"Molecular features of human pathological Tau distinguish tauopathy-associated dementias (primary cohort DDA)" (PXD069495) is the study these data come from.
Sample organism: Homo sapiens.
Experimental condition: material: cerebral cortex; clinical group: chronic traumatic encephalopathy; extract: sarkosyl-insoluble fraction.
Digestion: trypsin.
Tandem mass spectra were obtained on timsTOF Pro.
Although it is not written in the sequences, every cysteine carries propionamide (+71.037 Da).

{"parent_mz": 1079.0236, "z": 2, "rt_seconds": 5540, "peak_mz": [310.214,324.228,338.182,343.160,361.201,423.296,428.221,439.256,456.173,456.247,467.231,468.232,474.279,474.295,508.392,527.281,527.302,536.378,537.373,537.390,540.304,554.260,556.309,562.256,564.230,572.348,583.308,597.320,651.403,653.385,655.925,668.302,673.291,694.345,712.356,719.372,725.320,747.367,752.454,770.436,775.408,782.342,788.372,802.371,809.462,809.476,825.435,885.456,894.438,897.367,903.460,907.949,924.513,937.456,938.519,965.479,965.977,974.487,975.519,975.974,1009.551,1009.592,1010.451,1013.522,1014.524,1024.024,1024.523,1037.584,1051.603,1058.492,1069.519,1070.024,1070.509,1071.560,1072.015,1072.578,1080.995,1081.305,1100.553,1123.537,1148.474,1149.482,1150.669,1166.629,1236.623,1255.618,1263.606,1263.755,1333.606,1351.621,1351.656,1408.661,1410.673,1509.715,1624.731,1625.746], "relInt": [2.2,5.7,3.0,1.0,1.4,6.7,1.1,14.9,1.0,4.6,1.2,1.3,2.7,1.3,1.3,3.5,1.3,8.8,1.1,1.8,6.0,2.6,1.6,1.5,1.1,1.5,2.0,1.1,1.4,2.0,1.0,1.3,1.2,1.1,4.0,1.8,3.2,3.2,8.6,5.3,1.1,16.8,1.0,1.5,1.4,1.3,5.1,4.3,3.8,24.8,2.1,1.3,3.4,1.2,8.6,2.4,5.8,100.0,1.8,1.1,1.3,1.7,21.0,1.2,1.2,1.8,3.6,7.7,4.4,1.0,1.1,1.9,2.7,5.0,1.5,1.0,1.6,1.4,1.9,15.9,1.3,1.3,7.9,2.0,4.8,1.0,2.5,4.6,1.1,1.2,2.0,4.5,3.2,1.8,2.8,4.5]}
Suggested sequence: ADVGLAGYFYSQDPAQIWR
ID confidence: good, 90%
Chemical formula: C100H141N25O29 | Calculated mass: 2156.0327 Da | Intensity explained: 11% | Cleavages seen: 11 of 18 | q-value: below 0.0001 | Protein match: Succinate-semialdehyde dehydrogenase, mitochondrial (ALDH5A1, P51649) | Position in protein: 462-480 | Precursor neutral mass: 2156.033 Da | Stretches of unproven order: A1-G4, G7-Y8, P14-Q16, W18-R19
Interpreted peaks:
- 770.436: y6
- 456.247: b5
- 885.456: y7
- 894.438: b9
- 527.281: b6
- 747.367: b8
- 1410.673: y11
- 474.279: y3
- 1070.509: prec-NH3²⁺
- 1263.606: y10
- 1070.024: prec-H2O²⁺
- 1100.553: y9
- 719.372: a8
- 361.201: y2
- 907.949: y15²⁺
- 1014.524: y8+i
- 1013.522: y8
- 343.160: b4